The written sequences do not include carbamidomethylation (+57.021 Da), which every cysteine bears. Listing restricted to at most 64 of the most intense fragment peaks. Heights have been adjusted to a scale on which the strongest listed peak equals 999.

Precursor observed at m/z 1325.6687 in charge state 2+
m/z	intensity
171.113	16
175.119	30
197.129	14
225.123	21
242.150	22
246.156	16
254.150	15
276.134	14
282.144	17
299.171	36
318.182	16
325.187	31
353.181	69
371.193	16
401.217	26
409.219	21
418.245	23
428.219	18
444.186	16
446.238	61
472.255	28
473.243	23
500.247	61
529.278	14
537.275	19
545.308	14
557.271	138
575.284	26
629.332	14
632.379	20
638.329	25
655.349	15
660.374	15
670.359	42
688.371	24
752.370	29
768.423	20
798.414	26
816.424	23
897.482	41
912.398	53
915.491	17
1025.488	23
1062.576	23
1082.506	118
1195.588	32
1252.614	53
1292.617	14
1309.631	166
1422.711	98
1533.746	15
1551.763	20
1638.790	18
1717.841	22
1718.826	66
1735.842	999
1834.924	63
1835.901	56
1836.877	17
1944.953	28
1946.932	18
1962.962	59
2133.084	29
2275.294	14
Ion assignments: y1 = 175.119; y2 = 246.156; y3 = 409.219; y4 = 537.275; y5 = 638.329; y6 = 752.370; y7 = 912.398; y8 = 1025.488; y9 = 1082.506; y10 = 1195.588; y11 = 1252.614; y12 = 1309.631; y13 = 1422.711; y14 = 1551.763; y15 = 1638.790; y16 = 1735.842; y17 = 1834.924; y18 = 1962.962; y20 = 2133.084; b4 = 371.193; b6 = 575.284; b7 = 688.371; b8 = 816.424; b9 = 915.491; y12-NH3 = 1292.617; y14-H2O = 1533.746; y16-H2O = 1717.841; y16-NH3 = 1718.826; y18-H2O = 1944.953; b2-H2O = 225.123; b3-H2O = 282.144; b4-H2O = 353.181; b5-H2O = 500.247; b6-H2O = 557.271; b7-H2O = 670.359; b8-H2O = 798.414; b9-H2O = 897.482; a7 = 660.374; internal LG = 171.113; internal VP = 197.129; internal LQ = 242.150; internal GAF = 276.134; internal GLQ = 299.171; internal FGL = 318.182; internal QVP = 325.187; internal FGLQ = 446.238
Sequence: ELGAFGLQVPSELGGLGLCNTQYAR
Confidence in the match: 0.99
Competing matches: none close
Modifications: only the fixed ones; Calculated mass: 2649.3221 Da; Mass error: +0.3 ppm; Share of listed intensity explained: 88%; Backbone bonds with an ion: 21 of 24

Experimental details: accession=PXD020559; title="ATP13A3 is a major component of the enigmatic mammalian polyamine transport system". The sample was sourced from Cricetulus griseus. Recorded for this sample: strain: CHO cells; material: cells; extract: membrane fraction. Proteins were proteolysed with trypsin. MS used: Q Exactive HF. These are deconvoluted peaks, so an ion of higher charge, the precursor included, can appear at its 1+ m/z.